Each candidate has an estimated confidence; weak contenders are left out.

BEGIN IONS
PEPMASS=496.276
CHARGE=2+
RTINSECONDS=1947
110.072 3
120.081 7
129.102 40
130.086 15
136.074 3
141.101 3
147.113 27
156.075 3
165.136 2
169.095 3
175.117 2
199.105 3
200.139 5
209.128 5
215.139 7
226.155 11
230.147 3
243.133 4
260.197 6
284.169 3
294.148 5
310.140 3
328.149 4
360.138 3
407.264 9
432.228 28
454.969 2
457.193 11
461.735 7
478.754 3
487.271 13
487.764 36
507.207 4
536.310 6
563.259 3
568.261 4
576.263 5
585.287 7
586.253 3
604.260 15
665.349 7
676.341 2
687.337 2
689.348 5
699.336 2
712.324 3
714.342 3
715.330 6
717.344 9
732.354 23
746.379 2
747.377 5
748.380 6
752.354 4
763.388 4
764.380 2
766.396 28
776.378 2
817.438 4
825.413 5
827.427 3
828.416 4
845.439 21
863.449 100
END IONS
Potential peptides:
* KPTEEFIK (confidence 99%)
Formula: C46H74N10O14; Matched intensity: 82%; Taxon: Homo sapiens; Neutral mass: 990.537 Da; Order not fixed by the main ion series: none
Ion assignments:
- 120.08: Imm-F
- 129.10: y1-H2O
- 130.09: y1-NH3
- 147.11: y1
- 199.11: int(PT)
- 209.13: b2-NH3
- 226.16: b2
- 260.20: y2
- 310.14: int(PTE-H2O)
- 328.15: int(PTE)
- 360.14: int(TEE)
- 407.26: y3
- 432.23: y7++
- 457.19: int(PTEE)
- 487.27: prec-H2O++
- 487.76: prec-NH3++
- 507.21: int(TEEF)
- 536.31: y4
- 568.26: b5-NH3
- 585.29: b5
- 604.26: int(PTEEF)
- 665.35: y5
- 714.34: b6-H2O
- 715.33: b6-NH3
- 717.34: int(PTEEFI)
- 732.35: b6
- 748.38: y6-H2O
- 766.40: y6
- 817.44: a7
- 827.43: b7-H2O
- 828.42: b7-NH3
- 845.44: b7
- 863.45: y7

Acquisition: Derived from Homo sapiens. MS2 fragmentation method: HCD.